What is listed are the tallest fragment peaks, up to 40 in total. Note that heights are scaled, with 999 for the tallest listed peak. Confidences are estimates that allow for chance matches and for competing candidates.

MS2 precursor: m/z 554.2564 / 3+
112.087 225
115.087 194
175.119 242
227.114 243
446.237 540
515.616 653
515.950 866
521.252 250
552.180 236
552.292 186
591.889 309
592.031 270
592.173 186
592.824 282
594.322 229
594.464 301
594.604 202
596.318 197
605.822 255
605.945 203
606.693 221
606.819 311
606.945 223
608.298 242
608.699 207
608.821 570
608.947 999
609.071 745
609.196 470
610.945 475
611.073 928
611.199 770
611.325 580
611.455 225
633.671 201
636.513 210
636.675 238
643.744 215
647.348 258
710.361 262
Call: APERPIDCGNSGTGMR
Match confidence: tentative, 60%
Alternative assignments: something else (tentative, 40%)
Peak identities:
  112.087 immonium R-NH3
  175.119 y1
  521.252 y5
  647.348 b6-NH3

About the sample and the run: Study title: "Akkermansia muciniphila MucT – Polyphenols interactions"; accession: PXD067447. Species: Akkermansia muciniphila ATCC BAA-835. Recorded for this sample: strain: MucT (ATCC BAA-835); material: cells; medium: basal medium; treatment: vehicle control; time: 21 h. Enzymatic digestion was performed using trypsin. Recorded with HCD fragmentation (instrument: Orbitrap Exploris 480).